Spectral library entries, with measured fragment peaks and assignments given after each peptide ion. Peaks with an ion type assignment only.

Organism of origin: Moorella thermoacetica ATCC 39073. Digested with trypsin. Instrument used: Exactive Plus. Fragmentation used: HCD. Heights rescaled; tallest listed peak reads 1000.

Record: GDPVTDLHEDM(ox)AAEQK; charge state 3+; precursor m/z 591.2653
x=129.102 y=1000 "y(1)-H2O+"
x=130.086 y=363 "y(1)-NH3+"
x=145.061 y=190 "a(2)+"
x=147.113 y=561 "y(1)+"
x=173.056 y=264 "b(2)+"
x=257.161 y=242 "y(2)-H2O+"
x=258.144 y=405 "y(2)-NH3+"
x=270.108 y=148 "b(3)+"
x=275.171 y=317 "y(2)+"
x=413.202 y=287 "int DPVT"
x=505.730 y=160 "y(9)-CH4SO++"
x=533.915 y=356 "y(14)+++"
x=534.250 y=431 "y(14)+++ 13C"
x=537.729 y=348 "y(9)++"
x=562.271 y=160 "y(10)-CH4SO++"
x=594.268 y=378 "y(10)++"
x=670.309 y=405 "y(12)-CH4SO++"
x=702.308 y=756 "y(12)++"
x=719.842 y=197 "y(13)-CH4SO++"
x=751.843 y=337 "y(13)++"
x=808.348 y=192 "y(7)+"
x=873.391 y=183 "y(8)-CH4SO+"
x=937.391 y=342 "y(8)+"
x=1074.445 y=151 "y(9)+"
Chance of being right: 99%

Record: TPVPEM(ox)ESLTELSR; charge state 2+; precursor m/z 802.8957
x=169.134 y=103 "int PV-CO"
x=171.113 y=348 "a(2)+"
x=175.119 y=179 "y(1)+"
x=181.097 y=33 "b(2)-H2O+"
x=197.128 y=78 "int PV"
x=199.108 y=843 "b(2)+"
x=201.123 y=37 "int SL"
x=227.103 y=251 "int PE"
x=262.151 y=77 "y(2)+"
x=277.086 y=40 "int EM(ox)"
x=280.165 y=131 "b(3)-H2O+"
x=298.176 y=591 "b(3)+"
x=374.138 y=107 "int PEM(ox)"
x=375.236 y=102 "y(3)+"
x=503.180 y=78 "int PEM(ox)E"
x=504.277 y=68 "y(4)+"
x=541.259 y=33 "y(9)++"
x=605.326 y=191 "y(5)+"
x=622.312 y=304 "y(11)-CH4SO++"
x=645.305 y=64 "y(11)-H2O++"
x=654.311 y=1000 "y(11)++"
x=671.844 y=48 "y(12)-CH4SO++"
x=703.845 y=116 "y(12)++"
x=718.411 y=104 "y(6)+"
x=752.368 y=34 "y(13)++"
x=770.899 y=84 "precursor-CH4SO++"
x=793.891 y=39 "precursor-H2O++"
x=794.398 y=45 "precursor-H2O++ 13C"
x=805.443 y=237 "y(7)+"
x=934.487 y=201 "y(8)+"
x=1017.523 y=169 "y(9)-CH4SO+"
x=1081.521 y=160 "y(9)+"
x=1146.561 y=86 "y(10)-CH4SO+"
x=1210.564 y=93 "y(10)+"
x=1243.617 y=885 "y(11)-CH4SO+"
x=1289.611 y=41 "y(11)-H2O+"
x=1290.592 y=37 "y(11)-NH3+"
x=1307.615 y=819 "y(11)+"
x=1342.684 y=72 "y(12)-CH4SO+"
x=1406.691 y=73 "y(12)+"
Chance of being right: 99%

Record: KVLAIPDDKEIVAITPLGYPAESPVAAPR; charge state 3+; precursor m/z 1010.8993
x=211.143 y=60 "b(2)-NH3+"
x=268.165 y=105 "int PLG"
x=272.171 y=52 "y(2)+"
x=284.197 y=57 "int VLA"
x=341.253 y=57 "b(3)+"
x=343.208 y=37 "y(3)+"
x=412.291 y=101 "b(4)+"
x=431.229 y=65 "int PLGY"
x=456.207 y=36 "int PDDK"
x=497.380 y=148 "a(5)+"
x=497.769 y=92 "y(10)++"
x=525.375 y=551 "b(5)+"
x=610.367 y=88 "y(6)+"
x=697.399 y=188 "y(7)+"
x=712.878 y=109 "y(14)++"
x=826.439 y=56 "y(8)+"
x=852.475 y=34 "b(8)+"
x=897.482 y=56 "y(9)+"
x=994.530 y=1000 "y(10)+"
x=1157.595 y=157 "y(11)+"
x=1214.615 y=315 "y(12)+"
x=1321.770 y=40 "b(12)+"
x=1322.783 y=41 "b(12)+ 13C"
x=1327.694 y=70 "y(13)+"
x=1424.752 y=776 "y(14)+"
x=1505.898 y=68 "b(14)+"
x=1525.799 y=209 "y(15)+"
x=1606.938 y=98 "b(15)+"
x=1638.892 y=49 "y(16)+"
x=1709.913 y=36 "y(17)+"
Chance of being right: 99%

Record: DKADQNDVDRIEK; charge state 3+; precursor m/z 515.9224
x=129.102 y=1000 "y(1)-H2O+"
x=130.086 y=189 "y(1)-NH3+"
x=147.112 y=236 "y(1)+"
x=226.118 y=157 "b(2)-H2O+"
x=227.102 y=49 "b(2)-NH3+"
x=244.127 y=65 "b(2)+"
x=258.144 y=51 "y(2)-H2O+"
x=315.165 y=51 "b(3)+"
x=380.221 y=47 "y(6)++"
x=430.194 y=78 "b(4)+"
x=477.578 y=46 "y(12)+++"
x=510.247 y=44 "precursor-NH3+++"
x=545.337 y=60 "y(4)+"
x=549.778 y=46 "y(9)-H2O++"
x=550.272 y=85 "y(9)-NH3++"
x=616.296 y=239 "y(10)++"
x=642.352 y=54 "y(5)-H2O+"
x=643.299 y=69 "y(11)-NH3++"
x=651.816 y=221 "y(11)++"
x=660.369 y=100 "y(5)+"
x=759.436 y=82 "y(6)+"
x=787.319 y=49 "b(7)+"
x=874.449 y=61 "y(7)+"
x=988.496 y=61 "y(8)+"
Chance of being right: 99%

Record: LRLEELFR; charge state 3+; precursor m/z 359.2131
x=84.045 y=164 "immonium E-H2O"
x=86.097 y=1000 "immonium L/I"
x=102.055 y=250 "immonium E"
x=112.087 y=30 "immonium R-NH3"
x=120.081 y=212 "immonium F"
x=157.108 y=16 "y(1)-H2O+"
x=158.092 y=61 "y(1)-NH3+"
x=175.119 y=319 "y(1)+"
x=215.139 y=47 "int LE-CO"
x=218.138 y=22 "y(3)++"
x=243.134 y=25 "int LE"
x=253.165 y=274 "b(2)-NH3+"
x=256.663 y=19 "b(4)++"
x=270.192 y=213 "b(2)+"
x=305.160 y=79 "y(2)-NH3+"
x=322.186 y=497 "y(2)+"
x=355.281 y=39 "a(3)+"
x=383.276 y=77 "b(3)+"
x=399.235 y=36 "int RLE"
x=435.270 y=212 "y(3)+"
x=472.768 y=80 "y(7)-H2O++"
x=481.773 y=55 "y(7)++"
x=484.323 y=59 "a(4)+"
x=512.319 y=175 "b(4)+"
x=528.278 y=20 "int RLEE"
x=546.303 y=55 "y(4)-H2O+"
x=564.313 y=93 "y(4)+"
x=613.365 y=85 "a(5)+"
x=623.350 y=29 "b(5)-H2O+"
x=641.360 y=164 "b(5)+"
x=675.345 y=26 "y(5)-H2O+"
Chance of being right: 99%